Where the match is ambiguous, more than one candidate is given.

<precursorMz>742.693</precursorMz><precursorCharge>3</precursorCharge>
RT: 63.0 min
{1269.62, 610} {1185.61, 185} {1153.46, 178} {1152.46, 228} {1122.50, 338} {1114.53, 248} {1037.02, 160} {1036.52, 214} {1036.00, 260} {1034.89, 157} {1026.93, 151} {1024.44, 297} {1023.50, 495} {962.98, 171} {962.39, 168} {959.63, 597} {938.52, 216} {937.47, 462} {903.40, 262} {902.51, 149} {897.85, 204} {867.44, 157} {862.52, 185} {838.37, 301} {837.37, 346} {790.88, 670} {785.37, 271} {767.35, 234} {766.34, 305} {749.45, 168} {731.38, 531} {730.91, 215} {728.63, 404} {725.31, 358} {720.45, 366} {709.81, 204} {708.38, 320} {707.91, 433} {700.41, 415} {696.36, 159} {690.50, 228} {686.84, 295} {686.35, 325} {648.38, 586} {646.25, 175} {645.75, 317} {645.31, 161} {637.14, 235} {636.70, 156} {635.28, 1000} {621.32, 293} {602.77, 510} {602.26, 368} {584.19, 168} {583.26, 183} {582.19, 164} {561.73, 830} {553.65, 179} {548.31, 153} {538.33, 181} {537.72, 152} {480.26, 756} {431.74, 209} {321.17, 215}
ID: (tmtpro)-ALMTTDHESVAAFDEER, very strong
PTMs: a TMTpro tag on the N-terminus; Explained intensity: 23%; Bonds covered: 10 of 16; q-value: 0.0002; Protein match: Diaminobutyrate-pyruvate transaminase & L-2,4-diaminobutyrate decarboxylase (KY5_6408c, A0A291QIU2)
Assigned peaks: 602.77: b8(2+), 1023.50: y9, 937.47: b6, 837.37: y7, 766.34: y6, 1024.44: y9 isotope, 1152.46: y10, 938.52: b6 isotope, 730.91: b11(2+), 897.85: b14(2+), 1185.61: b8-H2O, 1153.46: y10 isotope, 646.25: b9(2+), 962.39: b15(2+), 645.31: y11(2+), 548.31: y4, 537.72: b7(2+), 1026.93: b16(2+)

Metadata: The sample comes from Streptomyces formicae. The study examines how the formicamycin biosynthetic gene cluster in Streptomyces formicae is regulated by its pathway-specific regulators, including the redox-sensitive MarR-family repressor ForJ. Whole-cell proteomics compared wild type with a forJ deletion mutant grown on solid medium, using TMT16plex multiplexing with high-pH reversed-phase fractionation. Experimental condition: material: whole-cell biomass; medium: SFM agar; time: 5 days growth. Protein digestion was performed with trypsin. The instrument was Orbitrap Eclipse, and the fragmentation method was CID. Fragments were measured at unit resolution, so match them within 0.5 m/z.